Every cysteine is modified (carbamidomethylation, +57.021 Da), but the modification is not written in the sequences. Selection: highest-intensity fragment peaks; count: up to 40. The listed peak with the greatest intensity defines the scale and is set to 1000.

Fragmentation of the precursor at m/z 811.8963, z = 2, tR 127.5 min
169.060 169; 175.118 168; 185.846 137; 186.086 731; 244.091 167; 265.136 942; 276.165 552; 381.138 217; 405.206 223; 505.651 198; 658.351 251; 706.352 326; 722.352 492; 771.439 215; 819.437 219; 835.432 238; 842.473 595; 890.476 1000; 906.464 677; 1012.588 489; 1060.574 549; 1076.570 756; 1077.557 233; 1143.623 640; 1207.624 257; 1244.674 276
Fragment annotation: 175.12 = y1, 276.17 = y2, 405.21 = y3, 706.35 = y6, 819.44 = y7, 890.48 = y8, 1060.57 = y10, 1207.62 = y11, 186.09 = b2, 169.06 = b2-NH3
Interpretation: ANETM[Oxidation]GIALGMIETR
Assignment confidence: 70%
Next best: ANETMGIALGM[Oxidation]IETR [25%]
The peaks do not settle the modification site.
Neutral mass: 1621.778 Da

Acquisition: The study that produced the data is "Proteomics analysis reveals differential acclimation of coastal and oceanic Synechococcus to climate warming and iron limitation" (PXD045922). Experimental condition: organism: Synechococcus sp; material: cells; medium: Aquil synthetic seawater. The protease here was trypsin. What were the spectra measured on? Q Exactive.